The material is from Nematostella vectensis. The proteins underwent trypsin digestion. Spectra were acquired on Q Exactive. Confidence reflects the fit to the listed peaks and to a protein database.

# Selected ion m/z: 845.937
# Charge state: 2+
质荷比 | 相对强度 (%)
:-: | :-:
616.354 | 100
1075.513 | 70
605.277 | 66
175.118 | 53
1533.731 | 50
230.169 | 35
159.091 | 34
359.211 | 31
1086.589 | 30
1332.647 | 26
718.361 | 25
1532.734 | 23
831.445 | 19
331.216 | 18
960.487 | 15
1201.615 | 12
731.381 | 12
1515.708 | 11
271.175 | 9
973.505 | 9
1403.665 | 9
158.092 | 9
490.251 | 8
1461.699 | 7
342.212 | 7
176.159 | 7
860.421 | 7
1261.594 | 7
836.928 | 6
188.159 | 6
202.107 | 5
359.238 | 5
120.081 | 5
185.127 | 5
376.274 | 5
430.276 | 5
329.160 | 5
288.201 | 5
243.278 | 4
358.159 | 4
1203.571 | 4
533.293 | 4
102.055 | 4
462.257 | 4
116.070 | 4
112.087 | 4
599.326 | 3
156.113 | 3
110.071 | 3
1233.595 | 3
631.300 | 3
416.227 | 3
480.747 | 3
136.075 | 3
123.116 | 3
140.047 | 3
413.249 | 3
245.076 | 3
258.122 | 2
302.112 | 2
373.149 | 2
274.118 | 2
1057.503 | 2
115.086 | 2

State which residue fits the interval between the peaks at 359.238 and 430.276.
The observed gap, 71.038, agrees with the residue mass of alanine (A), 71.037.

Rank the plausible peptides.
(+229.16)-EMDILEDWAAIR
ID confidence: 0.99

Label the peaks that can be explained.
616.35 y5; 1075.51 b7; 605.28 b3; 175.12 y1; 230.17 whole tag; 159.09 immonium W; 359.21 b1; 1086.59 y9; 718.36 b4; 831.45 b5; 331.22 a1; 960.49 b6; 1201.62 y10; 731.38 y6; 271.18 y2-NH3; 973.51 y8; 1403.67 b10; 158.09 y1-NH3; 490.25 b2; 342.21 y3-NH3; 860.42 y7; 1261.59 b8; 836.93 p-H2O 2+; 359.24 y3; 185.13 int AI; 430.28 y4; 329.16 int WAA; 288.20 y2; 358.16 int LED; 102.06 immonium E; 462.26 a2; 112.09 immonium R-NH3; 599.33 y5-NH3; 1233.60 a8; 413.25 y4-NH3; 245.08 int ED; 258.12 int WA; 302.11 int DW; 373.15 int DWA; 274.12 int DW-CO; 1057.50 b7-H2O

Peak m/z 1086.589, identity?
Peak m/z 1086.589 -> y9: the last 9 residues (ILEDWAAIR), charge 1+.

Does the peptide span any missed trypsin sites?
The peptide contains none.

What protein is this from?
Breast cancer metastasis-suppressor 1-like protein (NEMVEDRAFT_v1g107990, A7S7R6), residues 219 to 230.